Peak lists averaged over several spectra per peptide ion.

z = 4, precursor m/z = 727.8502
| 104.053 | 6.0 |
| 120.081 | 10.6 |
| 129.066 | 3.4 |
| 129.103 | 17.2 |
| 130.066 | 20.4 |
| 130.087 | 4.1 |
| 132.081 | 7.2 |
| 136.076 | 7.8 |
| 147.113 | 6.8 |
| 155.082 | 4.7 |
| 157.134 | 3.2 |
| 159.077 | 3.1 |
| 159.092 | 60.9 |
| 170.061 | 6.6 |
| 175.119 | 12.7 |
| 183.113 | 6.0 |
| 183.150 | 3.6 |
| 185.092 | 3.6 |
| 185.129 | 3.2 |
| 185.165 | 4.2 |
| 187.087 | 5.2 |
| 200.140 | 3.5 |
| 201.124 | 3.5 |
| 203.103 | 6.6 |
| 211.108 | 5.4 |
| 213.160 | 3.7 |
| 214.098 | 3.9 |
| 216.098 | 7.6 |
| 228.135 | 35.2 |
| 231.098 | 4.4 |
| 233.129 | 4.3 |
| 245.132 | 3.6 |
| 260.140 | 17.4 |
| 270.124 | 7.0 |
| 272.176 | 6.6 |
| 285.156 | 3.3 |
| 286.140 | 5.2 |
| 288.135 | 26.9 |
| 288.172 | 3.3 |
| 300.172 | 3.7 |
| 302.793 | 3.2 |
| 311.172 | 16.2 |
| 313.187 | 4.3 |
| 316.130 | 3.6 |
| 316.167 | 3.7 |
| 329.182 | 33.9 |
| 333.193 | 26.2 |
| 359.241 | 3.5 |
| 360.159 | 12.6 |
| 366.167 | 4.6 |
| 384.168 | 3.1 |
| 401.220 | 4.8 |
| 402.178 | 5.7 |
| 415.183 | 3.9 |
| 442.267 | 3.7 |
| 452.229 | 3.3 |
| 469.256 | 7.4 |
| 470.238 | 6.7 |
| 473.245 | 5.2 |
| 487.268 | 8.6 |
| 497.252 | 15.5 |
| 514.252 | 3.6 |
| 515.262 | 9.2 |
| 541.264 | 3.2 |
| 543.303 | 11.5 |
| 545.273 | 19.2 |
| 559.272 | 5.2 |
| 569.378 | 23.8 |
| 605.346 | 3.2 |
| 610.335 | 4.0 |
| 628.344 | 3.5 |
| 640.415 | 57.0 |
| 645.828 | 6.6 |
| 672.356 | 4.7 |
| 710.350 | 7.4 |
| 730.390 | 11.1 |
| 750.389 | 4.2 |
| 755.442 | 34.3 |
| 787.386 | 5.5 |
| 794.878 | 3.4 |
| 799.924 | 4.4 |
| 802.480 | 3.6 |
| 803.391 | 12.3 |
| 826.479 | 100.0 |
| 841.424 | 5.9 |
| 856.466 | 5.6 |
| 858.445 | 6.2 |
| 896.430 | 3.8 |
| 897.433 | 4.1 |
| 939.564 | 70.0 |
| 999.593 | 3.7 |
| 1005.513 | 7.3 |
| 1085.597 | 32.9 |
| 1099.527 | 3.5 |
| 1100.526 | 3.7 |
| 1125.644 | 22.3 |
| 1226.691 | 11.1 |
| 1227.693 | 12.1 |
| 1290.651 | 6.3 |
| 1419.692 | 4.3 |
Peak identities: Imm-F = 120.081 | y1-18 = 129.103 | y1-17 = 130.087 | y1 = 147.113 | Imm-W = 159.092 | a2 = 203.103 | y3-17(2+) = 216.098 | b2 = 231.098 | internal GDL = 286.140 | internal KEA-18 = 311.172 | y2-17 = 316.167 | internal KEA = 329.182 | y2 = 333.193 | internal EGDL = 415.183 | internal KEAI = 442.267 | b5-18 = 541.264 | y4 = 545.273 | b5 = 559.272 | y11(2+) = 645.828 | b6 = 672.356 | y12(2+) = 710.350 | y6 = 730.390 | b7 = 787.386 | y13-17(2+) = 794.878 | y13(2+) = 803.391 | y14(2+) = 896.430 | b9-18 = 897.433 | y8 = 1005.513 | b11-18 = 1099.527 | b11-18 isotope = 1100.526 | y11 = 1290.651 | y12 = 1419.692
Rank 1: TEKEAIDAGTTWWEGDLFQGKPDWK
Probability: 99%
Modified residues: none
Chemical formula: C133H190N32O42
Calculated monoisotopic mass: 2907.3715 Da
Matched intensity: 30%
Backbone bonds with an ion: 13 of 24
Protein match: Acyl-coenzyme A dehydrogenase (fadE, Q47146)
Residues: 86-110
Organism: Escherichia coli
Residues the ladder does not order: T1-E2, K3-A5, A8-T11, G15-L17, F18-Q19, G20-K21, P22-D23

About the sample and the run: Biological source: Escherichia coli. Precursor fragmentation: HCD.